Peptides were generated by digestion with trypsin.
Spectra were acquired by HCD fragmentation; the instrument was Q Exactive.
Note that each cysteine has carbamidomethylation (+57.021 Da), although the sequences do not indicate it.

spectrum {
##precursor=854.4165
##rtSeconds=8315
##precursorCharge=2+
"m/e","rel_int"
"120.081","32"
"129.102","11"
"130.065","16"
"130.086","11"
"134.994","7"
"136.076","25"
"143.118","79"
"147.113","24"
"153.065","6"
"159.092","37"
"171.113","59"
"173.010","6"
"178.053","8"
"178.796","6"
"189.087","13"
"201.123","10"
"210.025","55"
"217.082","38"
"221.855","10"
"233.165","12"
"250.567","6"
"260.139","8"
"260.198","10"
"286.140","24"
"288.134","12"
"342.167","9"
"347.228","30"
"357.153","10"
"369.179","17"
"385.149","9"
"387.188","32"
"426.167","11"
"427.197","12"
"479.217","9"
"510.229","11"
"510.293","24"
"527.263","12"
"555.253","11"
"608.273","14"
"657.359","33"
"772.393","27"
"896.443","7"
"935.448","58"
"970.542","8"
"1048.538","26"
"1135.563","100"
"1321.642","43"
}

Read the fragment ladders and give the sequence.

Neutral precursor mass: 1706.818 Da, from m/z 854.4165 at charge 2+.

y ladder, read from the C-terminal end, beginning with water plus a proton (19.018):
y1 147.113: +128.095 = K
y2 260.198: +113.085 = L/I
y3 347.228: +87.030 = S
y4 510.293: +163.065 = Y
y5 657.359: +147.066 = F
y6 772.393: +115.034 = D
y7 935.448: +163.055 = Y
y8 1048.538: +113.090 = L/I
y9 1135.563: +87.025 = S
y10 1321.642: +186.079 = W
From: last y ion; to: whole peptide (MH+); difference: 386.18 = a gap, not read here

b ladder, read from the N-terminal end, beginning with a proton (1.007):
b2 171.113: +170.106 = a gap that could be A + V, or G + L/I
b3 286.140: +115.027 = D
b4 387.188: +101.048 = T

From these steps alone: [170.106]DTWSLYDFYSLK. Leu and Ile weigh the same, so both are written L.

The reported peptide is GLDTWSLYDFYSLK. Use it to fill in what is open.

170.106 = GL (calculated 170.106)
Total: 1706.819 Da calculated, 1706.818 Da from the precursor.

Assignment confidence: 99%
Matched peaks: 120.08 = imm F, 129.10 = y1-H2O, 130.09 = y1-NH3, 136.08 = imm Y, 143.12 = a2, 147.11 = y1, 159.09 = imm W, 171.11 = b2, 189.09 = internal-DT-CO, 201.12 = internal-SL, 217.08 = internal-DT, 260.14 = internal-TW-CO, 260.20 = y2, 286.14 = b3, 288.13 = internal-TW, 347.23 = y3, 369.18 = b4-H2O, 387.19 = b4, 426.17 = internal-YDF, 510.29 = y4, 555.25 = b5-H2O, 657.36 = y5, 772.39 = y6, 935.45 = y7, 1048.54 = y8, 1135.56 = y9, 1321.64 = y10